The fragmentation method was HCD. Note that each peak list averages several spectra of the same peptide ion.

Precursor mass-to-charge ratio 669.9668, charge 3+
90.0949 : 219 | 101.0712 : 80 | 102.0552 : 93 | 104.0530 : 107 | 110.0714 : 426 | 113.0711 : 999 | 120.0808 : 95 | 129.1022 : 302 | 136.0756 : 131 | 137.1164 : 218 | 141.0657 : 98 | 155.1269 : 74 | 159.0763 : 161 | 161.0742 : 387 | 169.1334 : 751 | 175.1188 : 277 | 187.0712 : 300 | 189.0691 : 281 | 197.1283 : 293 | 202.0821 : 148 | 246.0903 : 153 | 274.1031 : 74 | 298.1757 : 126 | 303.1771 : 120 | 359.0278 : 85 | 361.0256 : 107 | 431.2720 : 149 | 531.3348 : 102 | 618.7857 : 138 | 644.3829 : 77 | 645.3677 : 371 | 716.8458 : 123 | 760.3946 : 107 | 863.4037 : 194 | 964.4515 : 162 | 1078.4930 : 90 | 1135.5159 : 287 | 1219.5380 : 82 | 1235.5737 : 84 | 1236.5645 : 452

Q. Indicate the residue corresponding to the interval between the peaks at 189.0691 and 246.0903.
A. The residue matching the gap of 57.0212 is glycine (G), residue mass 57.0215.

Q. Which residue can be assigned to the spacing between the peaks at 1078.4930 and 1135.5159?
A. Gap: 57.0229 | Match: glycine (G) | Residue mass: 57.0215

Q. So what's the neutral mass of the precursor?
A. Result 2006.879 Da; calc: (m/z − 1.00728) × 3.

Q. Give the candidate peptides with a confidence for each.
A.
1. GMGESNPVTGNTCDN[Deamidated]VKQR	firm

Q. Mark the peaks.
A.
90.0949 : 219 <?> | 101.0712 : 80 <Q immonium> | 102.0552 : 93 <E immonium> | 104.0530 : 107 <M immonium> | 110.0714 : 426 <?> | 113.0711 : 999 <?> | 120.0808 : 95 <?> | 129.1022 : 302 <?> | 136.0756 : 131 <?> | 137.1164 : 218 <?> | 141.0657 : 98 <TG-H2O internal> | 155.1269 : 74 <?> | 159.0763 : 161 <TG internal> | 161.0742 : 387 <a_2+> | 169.1334 : 751 <PV-CO internal> | 175.1188 : 277 <y_1+> | 187.0712 : 300 <GE internal> | 189.0691 : 281 <b_2+> | 197.1283 : 293 <PV internal> | 202.0821 : 148 <SN internal> | 246.0903 : 153 <b_3+> | 274.1031 : 74 <GES internal> | 298.1757 : 126 <PVT internal> | 303.1771 : 120 <y_2+> | 359.0278 : 85 <?> | 361.0256 : 107 <?> | 431.2720 : 149 <y_3+> | 531.3348 : 102 <?> | 618.7857 : 138 <y_11++> | 644.3829 : 77 <?> | 645.3677 : 371 <y_5+> | 716.8458 : 123 <y_13++> | 760.3946 : 107 <y_6+> | 863.4037 : 194 <y_7+> | 964.4515 : 162 <y_8+> | 1078.4930 : 90 <y_9+> | 1135.5159 : 287 <y_10+> | 1219.5380 : 82 <y_11-NH3+> | 1235.5737 : 84 <?> | 1236.5645 : 452 <y_11+>

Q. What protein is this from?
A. Outer membrane protein A (ompA, P0A910), residues 299 to 317.

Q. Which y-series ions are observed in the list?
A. y1, y2, y3, y5, y6, y7, y8, y9, y10, y11 and y13.

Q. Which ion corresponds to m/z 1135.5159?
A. m/z 1135.5159 is due to y_10+, that is, the last 10 residues (GNTCDNVKQR), charge 1+.

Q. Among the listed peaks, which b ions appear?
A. b2 and b3.